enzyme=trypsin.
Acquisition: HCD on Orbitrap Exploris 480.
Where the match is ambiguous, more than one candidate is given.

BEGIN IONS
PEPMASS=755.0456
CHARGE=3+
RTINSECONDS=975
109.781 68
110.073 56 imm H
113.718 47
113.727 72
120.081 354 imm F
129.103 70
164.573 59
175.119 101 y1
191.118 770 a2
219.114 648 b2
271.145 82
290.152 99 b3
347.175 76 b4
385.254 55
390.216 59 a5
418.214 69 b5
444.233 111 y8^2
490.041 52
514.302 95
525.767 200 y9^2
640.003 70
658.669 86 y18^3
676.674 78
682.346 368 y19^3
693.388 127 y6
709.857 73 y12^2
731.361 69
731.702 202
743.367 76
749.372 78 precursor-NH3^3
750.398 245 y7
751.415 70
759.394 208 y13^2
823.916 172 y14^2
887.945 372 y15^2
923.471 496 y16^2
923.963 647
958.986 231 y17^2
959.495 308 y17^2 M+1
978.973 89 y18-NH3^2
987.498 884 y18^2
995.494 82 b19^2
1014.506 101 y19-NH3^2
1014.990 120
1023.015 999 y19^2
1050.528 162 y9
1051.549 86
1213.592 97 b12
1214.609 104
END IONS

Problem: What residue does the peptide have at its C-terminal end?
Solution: The residue is arginine (R).

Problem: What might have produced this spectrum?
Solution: AFAGAAQEVRPDYHGPQGHVR [99%]